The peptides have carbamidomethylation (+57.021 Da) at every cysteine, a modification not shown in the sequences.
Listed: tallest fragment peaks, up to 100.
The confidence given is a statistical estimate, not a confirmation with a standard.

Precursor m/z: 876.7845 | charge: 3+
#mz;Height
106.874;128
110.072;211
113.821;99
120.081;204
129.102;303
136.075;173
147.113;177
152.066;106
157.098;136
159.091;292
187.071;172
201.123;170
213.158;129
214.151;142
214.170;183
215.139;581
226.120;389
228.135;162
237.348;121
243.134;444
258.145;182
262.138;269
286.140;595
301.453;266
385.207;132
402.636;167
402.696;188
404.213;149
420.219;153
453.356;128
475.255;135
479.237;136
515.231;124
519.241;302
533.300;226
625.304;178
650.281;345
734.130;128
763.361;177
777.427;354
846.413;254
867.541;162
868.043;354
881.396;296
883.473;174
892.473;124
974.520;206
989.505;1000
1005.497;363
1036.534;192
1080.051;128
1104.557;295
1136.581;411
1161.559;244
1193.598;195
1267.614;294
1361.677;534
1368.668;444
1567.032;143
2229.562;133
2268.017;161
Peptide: ELINSELSHFLEEIKEQEVVDK
Confidence: 0.90
Molecular formula: C116H186N28O41 | Monoisotopic mass: 2627.3330 Da | Share of listed intensity explained: 24% | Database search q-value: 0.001 | Stretches of unproven order: E1-L2, I3-N4, E6-I14, E16-V20
Annotation: 110.072 [H immonium]; 120.081 [F immonium]; 129.102 [y1-18]; 147.113 [y1]; 215.139 [a2]; 243.134 [b2]; 262.138 [y2]; 846.413 [y7]; 974.520 [y8]; 1005.497 [b9-18]; 1036.534 [y17(2+)]; 1080.051 [y18(2+)]; 1193.598 [y20(2+)]
Likely co-fragmented peptide: VGEVTYVELLMDAEGK, 2+, precursor 876.94. Ions: 157.098 [b2]; 286.140 [b3]; 385.207 [b4]; 404.213 [y4]; 519.241 [y5]; 650.281 [y6]; 1104.557 [y10]; 1368.668 [y12]

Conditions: organism=Sus scrofa domesticus. Protease used: trypsin. Tandem mass spectra were obtained on Q Exactive HF by means of HCD fragmentation.